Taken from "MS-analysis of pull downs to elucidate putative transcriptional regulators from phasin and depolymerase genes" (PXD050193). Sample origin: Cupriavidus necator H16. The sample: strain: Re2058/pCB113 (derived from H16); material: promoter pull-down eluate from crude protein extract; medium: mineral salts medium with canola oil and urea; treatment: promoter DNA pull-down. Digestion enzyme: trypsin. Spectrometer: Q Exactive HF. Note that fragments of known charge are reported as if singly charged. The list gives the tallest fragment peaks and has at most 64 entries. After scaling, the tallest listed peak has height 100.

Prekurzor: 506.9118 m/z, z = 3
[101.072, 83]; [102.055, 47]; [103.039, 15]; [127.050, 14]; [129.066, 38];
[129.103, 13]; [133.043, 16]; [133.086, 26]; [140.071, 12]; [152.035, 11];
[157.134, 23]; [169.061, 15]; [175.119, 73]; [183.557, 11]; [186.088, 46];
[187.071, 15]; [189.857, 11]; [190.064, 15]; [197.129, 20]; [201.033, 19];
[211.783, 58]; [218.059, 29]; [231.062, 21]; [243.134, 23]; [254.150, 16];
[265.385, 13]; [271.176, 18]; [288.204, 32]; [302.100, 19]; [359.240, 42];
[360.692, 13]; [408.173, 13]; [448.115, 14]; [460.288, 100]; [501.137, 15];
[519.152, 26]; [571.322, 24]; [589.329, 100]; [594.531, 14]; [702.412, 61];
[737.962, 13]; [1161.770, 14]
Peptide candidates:
* GC(cam)DDALGQLETALR (99%)
Theoretical neutral mass: 1517.7144 Da | Precursor error: -0.5 ppm | Bonds covered: 9 of 13 | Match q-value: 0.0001 | Protein: Hemerythrin domain-containing protein (PHG264, Q7WX78) | Measured neutral mass: 1517.714 Da | Order taken from the database: G1-C2, L6-Q8
Peaks accounted for:
- 589.329: y5
- 460.288: y4
- 101.072: Q immonium
- 175.119: y1
- 702.412: y6
- 102.055: E immonium
- 186.088: internal-GQ
- 359.240: y3
- 288.204: y2
- 218.059: b2
- 519.152: b5
- 571.322: y5-H2O
- 243.134: internal-LE
- 231.062: internal-DD
- 302.100: internal-DDA
- 271.176: y2-NH3
- 133.043: C(cam) immonium
- 187.071: internal-DA
- 501.137: b5-H2O
- 190.064: a2
- 448.115: b4